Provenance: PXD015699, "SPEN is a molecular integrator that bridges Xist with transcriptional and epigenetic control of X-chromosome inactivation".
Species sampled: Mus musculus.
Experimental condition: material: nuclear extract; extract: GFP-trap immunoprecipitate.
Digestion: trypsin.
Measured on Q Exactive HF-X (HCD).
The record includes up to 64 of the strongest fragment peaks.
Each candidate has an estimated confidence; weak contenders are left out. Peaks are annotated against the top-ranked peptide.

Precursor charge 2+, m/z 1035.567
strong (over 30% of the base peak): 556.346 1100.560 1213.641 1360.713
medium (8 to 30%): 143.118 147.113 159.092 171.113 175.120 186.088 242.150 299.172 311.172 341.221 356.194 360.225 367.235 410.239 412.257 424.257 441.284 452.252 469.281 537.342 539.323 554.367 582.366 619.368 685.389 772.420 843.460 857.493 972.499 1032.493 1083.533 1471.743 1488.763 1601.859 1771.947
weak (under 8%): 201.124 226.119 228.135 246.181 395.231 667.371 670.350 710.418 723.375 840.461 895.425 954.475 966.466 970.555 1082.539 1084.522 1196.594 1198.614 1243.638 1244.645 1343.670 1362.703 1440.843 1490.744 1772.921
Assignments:
147.113: y1 +K
246.181: y2 +V
360.225: y3 +N
556.346: y5 +PV
685.389: y6 +E
772.420: y7 +S
843.460: y8 +A
972.499: y9 +E
1100.560: y10 +Q
1213.641: y11 +I
1360.713: y12 +F
1488.763: y13 +Q
1601.859: y14 +L
1771.947: y16 +GL
171.113: b2 +GI
299.172: b3 +Q
356.194: b4 +G
469.281: b5 +L
582.366: b6 +L
710.418: b7 +Q
857.493: b8 +F
441.284: y4-H2O
539.323: y5-NH3
667.371: y6-H2O
1082.539: y10-H2O
1083.533: y10-NH3
1343.670: y12-NH3
1471.743: y13-NH3
452.252: b5-NH3
840.461: b8-NH3
143.118: a2
554.367: a6
186.088: internal QG
242.150: internal IQ
311.172: internal PVN
410.239: internal PVNV
412.257: internal IQGL
Sequences that fit:
- GIQGLLQFIQEASEPVNVK - 99%
Chemical formula: C93H152N24O29
Theoretical neutral mass: 2069.1157 Da
Bonds covered: 16 of 18
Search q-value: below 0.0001
Protein: Exonuclease 1 (Exo1, Q9QZ11)
Residues: 2-20
Protein's organism: Mus musculus
Observed mass: 2069.119 Da
Residues whose order the peaks leave open: G1-I2, P15-V16